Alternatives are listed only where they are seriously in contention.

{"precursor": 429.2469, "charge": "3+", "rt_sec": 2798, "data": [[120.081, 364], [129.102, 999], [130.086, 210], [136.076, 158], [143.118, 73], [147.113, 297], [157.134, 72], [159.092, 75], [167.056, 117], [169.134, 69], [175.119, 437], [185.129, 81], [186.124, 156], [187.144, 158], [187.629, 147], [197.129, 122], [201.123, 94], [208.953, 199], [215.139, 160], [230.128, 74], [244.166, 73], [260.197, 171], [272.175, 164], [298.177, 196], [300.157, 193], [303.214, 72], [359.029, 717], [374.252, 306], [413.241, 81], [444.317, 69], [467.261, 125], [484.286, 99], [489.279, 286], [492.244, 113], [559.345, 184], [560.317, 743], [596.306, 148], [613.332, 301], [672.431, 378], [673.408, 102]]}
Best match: KLQNELADAKR
Confidence: 99%
Molecular formula: C54H96N18O18
Theoretical neutral mass: 1284.7150 Da
Mass error: +3.0 ppm
Bond coverage: 7 of 10
Measured neutral mass: 1284.719 Da
Interpreted peaks: 175.119: y1 | 187.629: y3++ | 300.157: int LAD | 303.214: y2 | 374.252: y3 | 467.261: b4-NH3 | 484.286: b4 | 489.279: y4 | 560.317: y5 | 596.306: b5-NH3 | 613.332: b5

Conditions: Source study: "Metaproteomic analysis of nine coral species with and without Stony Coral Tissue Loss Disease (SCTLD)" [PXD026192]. Sample details: organism: Pseudodiploria clivosa; material: coral nubbin (tissue with skeleton). The proteins were cleaved with trypsin. Which instrument? Orbitrap Fusion Lumos.